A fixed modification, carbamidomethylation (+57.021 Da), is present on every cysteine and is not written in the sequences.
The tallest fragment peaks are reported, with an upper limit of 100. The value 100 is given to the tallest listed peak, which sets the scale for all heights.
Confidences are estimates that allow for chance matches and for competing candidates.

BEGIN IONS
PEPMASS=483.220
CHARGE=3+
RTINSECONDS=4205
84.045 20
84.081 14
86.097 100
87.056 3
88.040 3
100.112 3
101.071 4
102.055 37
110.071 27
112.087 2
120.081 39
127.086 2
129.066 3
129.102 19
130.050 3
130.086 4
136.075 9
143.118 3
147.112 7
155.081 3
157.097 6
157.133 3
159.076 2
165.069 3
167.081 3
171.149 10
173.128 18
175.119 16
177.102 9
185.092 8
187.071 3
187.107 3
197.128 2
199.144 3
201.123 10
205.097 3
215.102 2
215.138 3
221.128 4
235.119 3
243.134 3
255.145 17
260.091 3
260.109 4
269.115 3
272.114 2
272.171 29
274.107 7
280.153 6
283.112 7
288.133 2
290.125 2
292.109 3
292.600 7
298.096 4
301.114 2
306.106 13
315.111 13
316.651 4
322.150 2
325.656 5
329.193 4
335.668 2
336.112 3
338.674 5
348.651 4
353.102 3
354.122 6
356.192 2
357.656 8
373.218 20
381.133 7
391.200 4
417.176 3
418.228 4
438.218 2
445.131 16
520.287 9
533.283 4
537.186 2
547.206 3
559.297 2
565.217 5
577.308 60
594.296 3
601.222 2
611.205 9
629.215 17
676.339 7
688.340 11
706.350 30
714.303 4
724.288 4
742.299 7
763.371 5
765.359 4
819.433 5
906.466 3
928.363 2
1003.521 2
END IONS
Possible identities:
* M(ox)CHPSIEGFTPR 0.99
PTMs: oxidation on M1
Elemental formula: C61H94N18O19S2
Calculated monoisotopic mass: 1446.6384 Da
Explained intensity: 72%
Bond coverage: 9 of 11
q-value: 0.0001
From protein: Carbamoyl-phosphate synthase [ammonia], mitochondrial (CPS1, P31327)
Position in protein: 815-826
Precursor neutral mass: 1446.638 Da
Fragment assignments:
84.045: immonium E-H2O
86.097: immonium L/I
102.055: immonium E
110.071: immonium H
112.087: immonium R-NH3
120.081: immonium F
157.097: PS-CO internal
159.076: EG-CO internal
167.081: PS-H2O internal
173.128: SI-CO internal
175.119: y1+
177.102: GF-CO internal
185.092: PS internal
187.071: EG internal
201.123: SI internal
205.097: GF internal
215.138: IE-CO internal
235.119: HP internal
243.134: IE internal
255.145: y2-NH3+
272.171: y2+
280.153: y5-H2O++
298.096: CH internal
306.106: b5-H2O++
315.111: b5++
322.150: HPS internal
356.192: y3-NH3+
373.218: y3+
381.133: b3-CH4SO+
445.131: b3+
520.287: y4+
559.297: y5-H2O+
565.217: b5-CH4SO+
577.308: y5+
601.222: a5+
611.205: b5-H2O+
629.215: b5+
688.340: y6-H2O+
706.350: y6+
714.303: a6+
724.288: b6-H2O+
742.299: b6+
819.433: y7+
906.466: y8+
928.363: b8+
1003.521: y9+

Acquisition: Sampled organism(s): Homo sapiens. Sample conditions: material: liver tissue; extract: insoluble fraction (RIPA pellet re-extraction). Protein digestion was performed with trypsin. The instrument was Q Exactive Plus, and the fragmentation method was HCD.